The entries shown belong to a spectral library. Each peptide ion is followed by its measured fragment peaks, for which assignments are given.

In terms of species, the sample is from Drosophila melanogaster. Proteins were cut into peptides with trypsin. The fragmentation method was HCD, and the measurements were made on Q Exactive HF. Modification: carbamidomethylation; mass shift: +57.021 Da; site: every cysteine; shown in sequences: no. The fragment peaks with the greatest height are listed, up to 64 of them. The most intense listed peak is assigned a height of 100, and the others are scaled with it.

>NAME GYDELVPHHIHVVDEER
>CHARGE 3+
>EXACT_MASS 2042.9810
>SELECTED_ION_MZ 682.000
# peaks
147.112 (15), 175.119 (16) = y1, 193.097 (100) = a2, 199.180 (30), 207.124 (9) = int. PH-CO, 215.139 (17) = int. EL-CO,
219.873 (20), 219.900 (9), 221.093 (32) = b2, 223.154 (12) = int. HI-CO, 227.175 (15), 235.119 (42) = int. PH,
243.135 (14) = int. EL, 245.077 (48) = int. DE, 249.090 (32), 251.150 (11) = int. HI, 279.096 (11) = int. YD, 304.161 (24) = y2,
310.175 (15), 336.118 (35) = b3, 358.160 (28) = int. DEL, 372.178 (25) = int. PHH, 416.205 (14), 423.708 (15),
433.204 (24) = y3, 457.241 (12), 465.161 (12) = b4, 485.261 (10) = int. PHHI, 550.249 (9) = a5, 567.288 (39) = y9^2,
578.241 (9) = b5, 629.328 (19), 635.817 (35) = y10^2, 640.806 (15) = b11-H2O^2, 647.299 (25) = y5, 675.341 (9) = y11-H2O^2,
677.347 (9), 684.344 (100) = y11^2, 729.415 (9), 730.414 (16), 733.880 (18) = y12^2, 746.369 (21) = y6,
785.422 (23), 844.448 (13), 845.447 (22), 855.441 (8), 871.446 (13), 883.425 (76) = y7,
912.457 (16) = y15^2, 914.464 (20), 934.482 (8), 935.483 (13), 944.507 (10), 945.508 (16),
996.509 (45) = y8, 1015.545 (11), 1043.506 (12), 1064.523 (9), 1113.547 (9), 1114.532 (24),
1133.567 (63) = y9, 1177.586 (9), 1367.679 (21) = y11, 1726.632 (12)
Confidence: very strong